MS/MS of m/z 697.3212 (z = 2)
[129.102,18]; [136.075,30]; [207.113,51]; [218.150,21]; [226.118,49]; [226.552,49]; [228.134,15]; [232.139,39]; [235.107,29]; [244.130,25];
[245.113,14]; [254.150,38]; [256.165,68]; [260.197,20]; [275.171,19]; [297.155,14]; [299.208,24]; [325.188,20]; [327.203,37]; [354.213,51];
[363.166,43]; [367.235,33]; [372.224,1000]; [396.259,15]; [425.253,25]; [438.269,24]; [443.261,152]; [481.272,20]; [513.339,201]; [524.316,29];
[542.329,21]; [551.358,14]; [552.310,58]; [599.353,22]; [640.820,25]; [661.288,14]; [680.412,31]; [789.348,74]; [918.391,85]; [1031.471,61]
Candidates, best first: {"AYQIEGAANEDGR": "99%"}
Mods: none; Chemical formula: C57H88N18O23; Calculated monoisotopic mass: 1392.6270 Da; Matched intensity: 16%; Backbone bonds with an ion: 6 of 12; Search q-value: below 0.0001; Protein match: Beta-glucosidase (Ferpe_0040, H9U9K9); Location: 19-31; Precursor neutral mass: 1392.628 Da; Cleavage: one end was not made by the enzyme
What each peak is: y9 (918.391), y8 (789.348), y10 (1031.471), a2 (207.113), b3 (363.166), y2 (232.139), imm. Y (136.075), b2 (235.107), y6 (661.288)

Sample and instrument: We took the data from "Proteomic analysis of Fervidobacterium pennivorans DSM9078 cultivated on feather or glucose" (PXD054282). Taxonomy: Fervidobacterium pennivorans DSM 9078. Recorded for this sample: strain: DSM 9078; genome: CP003260. The sample was digested using trypsin. Acquisition was done on Orbitrap Exploris 480.